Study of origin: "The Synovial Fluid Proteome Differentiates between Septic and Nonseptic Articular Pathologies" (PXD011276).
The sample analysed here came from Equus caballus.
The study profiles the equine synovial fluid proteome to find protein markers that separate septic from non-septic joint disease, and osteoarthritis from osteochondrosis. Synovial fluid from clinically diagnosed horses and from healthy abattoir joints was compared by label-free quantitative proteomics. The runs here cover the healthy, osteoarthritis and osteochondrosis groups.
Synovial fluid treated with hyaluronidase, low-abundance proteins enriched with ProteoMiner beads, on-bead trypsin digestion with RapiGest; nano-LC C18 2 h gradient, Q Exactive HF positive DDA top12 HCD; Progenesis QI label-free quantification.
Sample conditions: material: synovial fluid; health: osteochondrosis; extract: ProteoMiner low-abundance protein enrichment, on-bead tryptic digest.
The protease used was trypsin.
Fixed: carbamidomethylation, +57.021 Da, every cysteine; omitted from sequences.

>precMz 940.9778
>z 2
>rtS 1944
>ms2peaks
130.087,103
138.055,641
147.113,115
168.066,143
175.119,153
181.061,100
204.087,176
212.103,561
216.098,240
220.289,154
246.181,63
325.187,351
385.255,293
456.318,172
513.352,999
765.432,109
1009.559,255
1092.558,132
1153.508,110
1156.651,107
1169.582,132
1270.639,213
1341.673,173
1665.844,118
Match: SQPNLATCPFHDPLRK
Posterior probability: 99%
Elemental formula: C82H129N25O24S; Calculated monoisotopic mass: 1879.9363 Da; Explained intensity: 60%; Backbone bonds with an ion: 8 of 15; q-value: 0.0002; Source protein: Cystatin C (CST3, A0A3Q2I5T2); Stretches of unproven order: S1-Q2, P3-L5, P9-F10, H11-D12, P13-R15
Fragment assignments: {"130.087": "y1-NH3", "147.113": "y1", "212.103": "internal PN", "216.098": "b2", "325.187": "internal PNL", "513.352": "y4", "765.432": "y6", "1009.559": "y8", "1169.582": "y9", "1270.639": "y10", "1341.673": "y11", "1665.844": "y14"}